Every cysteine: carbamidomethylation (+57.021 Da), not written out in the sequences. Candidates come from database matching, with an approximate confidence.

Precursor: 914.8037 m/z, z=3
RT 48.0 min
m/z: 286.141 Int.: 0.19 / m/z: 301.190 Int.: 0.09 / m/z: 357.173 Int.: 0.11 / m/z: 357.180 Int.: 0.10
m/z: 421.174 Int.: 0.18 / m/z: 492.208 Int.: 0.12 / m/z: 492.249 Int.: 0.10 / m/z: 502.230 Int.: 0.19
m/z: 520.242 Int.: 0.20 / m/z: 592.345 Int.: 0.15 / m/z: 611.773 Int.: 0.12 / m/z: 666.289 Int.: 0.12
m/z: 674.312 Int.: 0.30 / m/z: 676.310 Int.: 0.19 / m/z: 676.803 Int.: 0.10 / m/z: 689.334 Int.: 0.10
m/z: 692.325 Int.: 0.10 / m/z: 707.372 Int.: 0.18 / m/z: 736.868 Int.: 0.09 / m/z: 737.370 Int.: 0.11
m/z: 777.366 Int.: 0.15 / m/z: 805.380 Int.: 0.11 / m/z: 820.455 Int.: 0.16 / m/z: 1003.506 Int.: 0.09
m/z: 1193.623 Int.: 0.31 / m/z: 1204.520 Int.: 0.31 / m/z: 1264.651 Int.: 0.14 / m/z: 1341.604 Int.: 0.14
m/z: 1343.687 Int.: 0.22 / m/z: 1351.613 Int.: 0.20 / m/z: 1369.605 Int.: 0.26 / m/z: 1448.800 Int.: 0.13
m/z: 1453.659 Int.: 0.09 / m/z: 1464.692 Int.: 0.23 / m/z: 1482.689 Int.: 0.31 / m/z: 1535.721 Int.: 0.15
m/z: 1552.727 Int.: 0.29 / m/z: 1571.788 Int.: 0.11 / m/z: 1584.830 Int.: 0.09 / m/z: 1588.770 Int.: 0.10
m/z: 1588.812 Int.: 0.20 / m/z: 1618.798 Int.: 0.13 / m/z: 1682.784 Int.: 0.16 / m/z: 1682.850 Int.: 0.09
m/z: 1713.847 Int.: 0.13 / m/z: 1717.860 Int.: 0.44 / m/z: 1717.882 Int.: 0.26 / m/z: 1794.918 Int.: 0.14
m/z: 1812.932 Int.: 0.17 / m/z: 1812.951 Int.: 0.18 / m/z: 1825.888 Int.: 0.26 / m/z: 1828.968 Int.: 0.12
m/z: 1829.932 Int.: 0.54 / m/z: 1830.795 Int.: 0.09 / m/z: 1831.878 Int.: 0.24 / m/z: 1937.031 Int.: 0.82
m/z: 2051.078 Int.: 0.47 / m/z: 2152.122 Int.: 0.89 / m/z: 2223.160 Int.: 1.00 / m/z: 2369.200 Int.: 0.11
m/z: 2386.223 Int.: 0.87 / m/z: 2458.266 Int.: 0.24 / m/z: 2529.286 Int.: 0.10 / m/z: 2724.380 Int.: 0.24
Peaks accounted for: y3 +PGK = 301.190 | y5 +KY = 592.345 | y6 +D = 707.372 | y7 +I = 820.455 | y13 = 1448.800 | y17 = 1937.031 | y18 +N = 2051.078 | y19 +T = 2152.122 | y20 +A = 2223.160 | y21 +Y = 2386.223 | y21++ = 1193.623 | y23++ +AA = 1264.651 | b3 +VDA = 286.141 | b4 +A = 357.180 | b5 +Y = 520.242 | b7 +AT = 692.325 | b14 = 1482.689 | y21-NH3 = 2369.200 | b5-H2O = 502.230 | b7-H2O = 674.312 | a5 = 492.249 | int DAAY = 421.174
What it could be: {"VDAAYATNPN(+0.98)YITSDVIIIDKYPGK": "probable", "VDAAYATN(+0.98)PNYITSDVIIIDKYPGK": "unlikely"}
Positional isomers that this scan does not fully resolve.
Formula: C125H192N28O41 | Precursor error: +3.4 ppm | Intensity explained: 49% | Bonds covered: 13 of 24 | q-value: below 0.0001 | Source protein: RagB/SusD family nutrient uptake outer membrane protein (D1632_03600, A0A3M7LG37) | Location: 373-397 | Protein's organism: Chryseobacterium nematophagum | Observed mass: 2741.389 Da | Order not shown by the fragments: V1-D2, P9-I12, T13-S14, D15-I18, K21-Y22, P23-K25

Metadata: The sample is from Chryseobacterium nematophagum. Proteolysis: trypsin. Measurements were performed with timsTOF HT as the instrument.